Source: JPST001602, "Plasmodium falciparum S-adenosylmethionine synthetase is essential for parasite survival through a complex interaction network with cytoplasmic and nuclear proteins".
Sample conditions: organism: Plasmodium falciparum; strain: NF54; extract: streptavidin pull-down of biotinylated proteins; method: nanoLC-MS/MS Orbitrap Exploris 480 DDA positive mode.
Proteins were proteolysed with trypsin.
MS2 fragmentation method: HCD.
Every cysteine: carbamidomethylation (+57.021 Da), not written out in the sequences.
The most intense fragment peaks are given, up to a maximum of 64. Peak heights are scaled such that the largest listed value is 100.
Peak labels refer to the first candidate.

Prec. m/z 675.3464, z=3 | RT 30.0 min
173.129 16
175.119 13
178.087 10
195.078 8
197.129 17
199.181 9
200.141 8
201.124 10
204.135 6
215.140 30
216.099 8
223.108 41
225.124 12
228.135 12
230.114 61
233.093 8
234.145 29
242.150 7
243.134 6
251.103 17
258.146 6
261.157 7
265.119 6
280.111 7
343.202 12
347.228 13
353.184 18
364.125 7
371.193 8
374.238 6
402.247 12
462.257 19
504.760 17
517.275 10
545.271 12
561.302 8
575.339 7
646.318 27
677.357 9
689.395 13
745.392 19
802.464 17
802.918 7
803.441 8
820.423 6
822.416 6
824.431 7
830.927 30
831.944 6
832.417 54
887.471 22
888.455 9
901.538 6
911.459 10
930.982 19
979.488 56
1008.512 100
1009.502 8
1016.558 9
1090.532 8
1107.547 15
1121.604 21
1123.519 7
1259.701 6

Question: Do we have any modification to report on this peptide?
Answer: No, there is none to report.

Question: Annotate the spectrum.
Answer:
  234.15 y2
  347.23 y3
  462.26 y4
  575.34 y5
  689.40 y6
  802.46 y7
  901.54 y8
  1016.56 y9
  1259.70 y11
  830.93 y15^2+
  887.47 y16^2+
  930.98 y17^2+
  251.10 b2
  822.42 y15-NH3^2+
  233.09 b2-H2O
  223.11 a2
  258.15 internal SLG

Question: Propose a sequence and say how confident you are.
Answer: YSLGSQEDKDVLNIDISK [high, 99%]
Likely co-fragmented peptide: TQLPSFTSLSNR/2 at m/z 675.86, with y1 175.12, b2 230.11, y6 677.36, y7 824.43, y8 911.46, y9 1008.51, y10 1121.60